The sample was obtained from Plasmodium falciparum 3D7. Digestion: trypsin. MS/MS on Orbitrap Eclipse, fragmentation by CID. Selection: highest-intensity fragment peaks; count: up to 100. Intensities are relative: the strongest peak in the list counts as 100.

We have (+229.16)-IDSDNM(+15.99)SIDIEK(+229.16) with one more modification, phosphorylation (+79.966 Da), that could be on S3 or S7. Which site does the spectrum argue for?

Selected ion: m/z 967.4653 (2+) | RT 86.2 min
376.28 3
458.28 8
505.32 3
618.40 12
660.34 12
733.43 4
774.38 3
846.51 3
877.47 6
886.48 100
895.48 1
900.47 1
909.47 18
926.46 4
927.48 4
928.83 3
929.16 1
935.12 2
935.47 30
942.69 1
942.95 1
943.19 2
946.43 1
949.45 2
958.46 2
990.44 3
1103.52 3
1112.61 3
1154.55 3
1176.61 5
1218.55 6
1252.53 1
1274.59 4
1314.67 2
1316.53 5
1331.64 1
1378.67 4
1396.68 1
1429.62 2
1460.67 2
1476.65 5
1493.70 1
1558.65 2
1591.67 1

Take b4 at 660.34, b5 at 774.38 and y8 at 1274.59: this evidence fits S7 and not S3. The modification is located at S7, i.e. (+229.16)-IDSDNM(+15.99)S(+79.97)IDIEK(+229.16).

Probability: 99%
Fragment annotation: 376.28 is y1 | 458.28 is b2 | 505.32 is y2 | 618.40 is y3 | 660.34 is b4 | 733.43 is y4 | 774.38 is b5 | 846.51 is y5 | 935.47 is precursor-CH4SO^2+ | 958.46 is precursor-H2O^2+ | 990.44 is b7-H3PO4 | 1103.52 is b8-H3PO4 | 1176.61 is y8-H3PO4 | 1218.55 is b9-H3PO4 | 1252.53 is b9-CH4SO | 1274.59 is y8 | 1316.53 is b9 | 1331.64 is b10-H3PO4 | 1378.67 is y10-H3PO4 | 1429.62 is b10 | 1460.67 is b11-H3PO4 | 1476.65 is y10 | 1493.70 is y11-H3PO4 | 1558.65 is b11 | 1591.67 is y11